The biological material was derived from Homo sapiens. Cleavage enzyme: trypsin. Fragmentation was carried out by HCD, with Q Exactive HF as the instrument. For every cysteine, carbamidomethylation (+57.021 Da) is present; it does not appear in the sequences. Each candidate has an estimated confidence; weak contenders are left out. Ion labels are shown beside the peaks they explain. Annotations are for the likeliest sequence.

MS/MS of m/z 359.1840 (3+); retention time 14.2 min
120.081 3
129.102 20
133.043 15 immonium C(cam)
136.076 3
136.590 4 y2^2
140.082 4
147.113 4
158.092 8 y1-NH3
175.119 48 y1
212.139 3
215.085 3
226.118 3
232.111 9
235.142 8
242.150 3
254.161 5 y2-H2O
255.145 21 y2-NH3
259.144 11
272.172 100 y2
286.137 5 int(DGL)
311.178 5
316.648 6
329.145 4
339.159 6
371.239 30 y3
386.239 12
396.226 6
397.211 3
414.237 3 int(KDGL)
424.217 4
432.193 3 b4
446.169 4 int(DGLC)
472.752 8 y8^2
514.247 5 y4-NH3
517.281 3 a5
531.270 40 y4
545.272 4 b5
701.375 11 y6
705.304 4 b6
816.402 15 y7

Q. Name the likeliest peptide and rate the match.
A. MKDGLCVPR, 99%

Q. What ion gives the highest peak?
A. m/z 272.172 represents y2, namely the last 2 residues (PR), charge 1+.